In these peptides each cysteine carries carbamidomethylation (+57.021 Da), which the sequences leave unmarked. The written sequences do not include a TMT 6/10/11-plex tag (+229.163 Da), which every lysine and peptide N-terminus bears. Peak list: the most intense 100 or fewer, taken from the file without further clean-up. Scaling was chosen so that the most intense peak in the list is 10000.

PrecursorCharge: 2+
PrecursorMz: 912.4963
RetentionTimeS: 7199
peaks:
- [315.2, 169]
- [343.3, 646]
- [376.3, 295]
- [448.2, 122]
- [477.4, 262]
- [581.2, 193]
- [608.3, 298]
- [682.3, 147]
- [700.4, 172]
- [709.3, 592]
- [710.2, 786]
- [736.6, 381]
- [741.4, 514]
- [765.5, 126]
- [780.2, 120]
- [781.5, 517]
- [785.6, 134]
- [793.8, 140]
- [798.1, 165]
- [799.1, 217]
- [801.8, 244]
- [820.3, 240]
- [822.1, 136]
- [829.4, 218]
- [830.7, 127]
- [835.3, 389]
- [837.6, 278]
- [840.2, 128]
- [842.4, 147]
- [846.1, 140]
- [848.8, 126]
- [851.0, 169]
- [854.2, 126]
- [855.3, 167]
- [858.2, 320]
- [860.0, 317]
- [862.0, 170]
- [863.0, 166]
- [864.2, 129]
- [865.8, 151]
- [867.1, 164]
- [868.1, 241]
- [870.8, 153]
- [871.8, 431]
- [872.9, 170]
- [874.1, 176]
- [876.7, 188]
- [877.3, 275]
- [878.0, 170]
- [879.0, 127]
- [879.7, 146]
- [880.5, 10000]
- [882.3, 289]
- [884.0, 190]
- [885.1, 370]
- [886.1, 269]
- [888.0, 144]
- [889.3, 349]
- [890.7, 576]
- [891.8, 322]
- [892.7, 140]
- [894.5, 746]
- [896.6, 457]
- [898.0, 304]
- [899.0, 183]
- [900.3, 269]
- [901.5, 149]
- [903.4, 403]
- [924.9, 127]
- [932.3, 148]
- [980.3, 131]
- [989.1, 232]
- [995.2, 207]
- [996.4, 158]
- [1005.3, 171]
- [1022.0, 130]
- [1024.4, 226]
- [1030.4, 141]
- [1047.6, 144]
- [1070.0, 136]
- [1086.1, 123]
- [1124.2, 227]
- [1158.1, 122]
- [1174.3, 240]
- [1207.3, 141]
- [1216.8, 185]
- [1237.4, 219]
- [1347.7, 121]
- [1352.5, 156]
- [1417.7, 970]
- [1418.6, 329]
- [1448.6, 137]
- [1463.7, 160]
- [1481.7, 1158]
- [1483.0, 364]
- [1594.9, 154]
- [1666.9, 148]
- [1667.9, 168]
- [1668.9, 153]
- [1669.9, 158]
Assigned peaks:
343.3  b1
376.3  y1
477.4  y2
608.3  y3
736.6  y4
741.4  y10^2
829.4  b5
903.4  precursor-18^2
1481.7  y10
Possible peptides:
- LPLM[Oxidation]ECVQMTK (0.90)
Modifications: oxidation on M4 | Chemical formula: C73[13C]8H140N16[15N]2O22S3 | Calculated monoisotopic mass: 1822.9761 Da | Mass error: +1.1 ppm | Share of listed intensity explained: 12% | Bonds covered: 6 of 10 | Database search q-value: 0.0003 | Protein match: ATP-dependent 6-phosphofructokinase, liver type (PFKL, P17858) | Observed mass: 1822.978 Da | Order not fixed by the main ion series: P2-E5, C6-V7

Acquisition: Sample species: Homo sapiens. Experimental condition: run type: fraction series; material: hiPSC-derived pancreatic endocrine cells and adult pancreatic islets (mixed in TMT pool); extract: basic pH reversed-phase peptide fraction. Digestion enzyme: trypsin. Peptides were fragmented with CID and the spectra were recorded on Orbitrap Fusion. Fragment tolerance: 0.5 m/z.